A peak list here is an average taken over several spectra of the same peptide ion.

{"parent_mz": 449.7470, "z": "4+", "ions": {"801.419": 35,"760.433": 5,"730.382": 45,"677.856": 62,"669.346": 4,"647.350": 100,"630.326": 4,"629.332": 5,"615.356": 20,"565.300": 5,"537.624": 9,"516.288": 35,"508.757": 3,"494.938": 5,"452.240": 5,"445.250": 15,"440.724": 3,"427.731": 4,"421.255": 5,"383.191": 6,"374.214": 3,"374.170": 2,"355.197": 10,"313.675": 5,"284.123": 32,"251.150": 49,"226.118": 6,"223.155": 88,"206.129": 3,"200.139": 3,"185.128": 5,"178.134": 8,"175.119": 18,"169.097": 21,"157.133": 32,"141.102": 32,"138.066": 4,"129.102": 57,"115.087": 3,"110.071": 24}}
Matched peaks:
157.133 → a2
175.119 → y1
185.128 → b2
445.250 → precursor-H2O++++
508.757 → y8++
565.300 → y9++
669.346 → y11-H2O++
Best match: ALGAKPQ[+0.9840]INAEEEIRR (0.90)
Calculated monoisotopic mass: 1794.9588 Da | Explained intensity: 10% | Organism: Escherichia coli | Order not shown by the fragments: A1-L2, G3-Q7, N9-R15

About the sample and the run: The sample was sourced from Escherichia coli. The fragments were produced by HCD.